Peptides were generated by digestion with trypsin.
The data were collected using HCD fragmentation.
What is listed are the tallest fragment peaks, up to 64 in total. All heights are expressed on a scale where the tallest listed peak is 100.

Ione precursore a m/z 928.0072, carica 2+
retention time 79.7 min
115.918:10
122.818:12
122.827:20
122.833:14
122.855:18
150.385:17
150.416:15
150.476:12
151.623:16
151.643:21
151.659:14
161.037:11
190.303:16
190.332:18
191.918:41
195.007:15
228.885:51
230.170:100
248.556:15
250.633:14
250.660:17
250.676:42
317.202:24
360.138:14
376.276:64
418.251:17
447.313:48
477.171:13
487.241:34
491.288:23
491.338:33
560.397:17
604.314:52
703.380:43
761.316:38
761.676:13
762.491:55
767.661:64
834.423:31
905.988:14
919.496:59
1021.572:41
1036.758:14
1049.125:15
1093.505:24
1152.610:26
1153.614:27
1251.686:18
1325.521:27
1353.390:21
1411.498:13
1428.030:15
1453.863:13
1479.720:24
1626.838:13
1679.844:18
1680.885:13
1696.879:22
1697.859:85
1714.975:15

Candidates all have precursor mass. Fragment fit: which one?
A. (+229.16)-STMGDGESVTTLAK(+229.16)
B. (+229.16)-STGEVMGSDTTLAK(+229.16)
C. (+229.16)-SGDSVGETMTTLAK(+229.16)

B fits best. Matches (b and y ions) = 8 for A, 14 for B and 7 for C.

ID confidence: 90%
Annotation: 376.276 (y1 +K(+229.16)) | 447.313 (y2 +A) | 560.397 (y3 +L) | 762.491 (y5 +TT) | 1021.572 (y8 +GSD) | 1152.610 (y9 +M) | 1251.686 (y10 +V) | 317.202 (b1 +(+229.16)-S) | 418.251 (b2 +T) | 604.314 (b4 +GE) | 703.380 (b5 +V) | 834.423 (b6 +M) | 1093.505 (b9 +GSD) | 1479.720 (b13) | 230.170 (intact tag) | 1153.614 (y9 13C)